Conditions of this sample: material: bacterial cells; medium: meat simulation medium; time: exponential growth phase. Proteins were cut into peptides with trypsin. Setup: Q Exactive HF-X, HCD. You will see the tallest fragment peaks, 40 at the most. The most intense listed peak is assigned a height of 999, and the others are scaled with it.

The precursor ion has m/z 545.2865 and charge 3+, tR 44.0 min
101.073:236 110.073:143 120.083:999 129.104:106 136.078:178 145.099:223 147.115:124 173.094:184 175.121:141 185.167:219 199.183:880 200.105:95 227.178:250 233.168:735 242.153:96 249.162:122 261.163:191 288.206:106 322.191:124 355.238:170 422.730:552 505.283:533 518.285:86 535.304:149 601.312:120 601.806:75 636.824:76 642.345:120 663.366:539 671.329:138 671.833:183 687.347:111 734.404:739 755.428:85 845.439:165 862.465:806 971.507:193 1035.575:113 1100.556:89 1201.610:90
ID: FLTATESEIHPNFK
Confidence in the match: 99%
Mods: none | Elemental formula: C75H112N18O23 | Calculated mass: 1632.8148 Da | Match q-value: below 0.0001 | Order taken from the database: F1-L2, S7-E8, P11-F13
Peak labels: 120.083: imm(F), 233.168: a2, 505.283: y4, 971.507: y8, 261.163: b2, 110.073: imm(H), 147.115: y1, 642.345: y5, 687.347: y12²⁺, 129.104: y1-H2O, 1201.610: y10, 1100.556: y9, 755.428: y6, 636.824: y11²⁺
Likely interfering peptide: LIQAGANVFR, charge 2, m/z 544.82; its peaks: 175.121: y1, 227.178: b2, 322.191: y2, 355.238: b3, 535.304: y4, 663.366: y6, 734.404: y7, 862.465: y8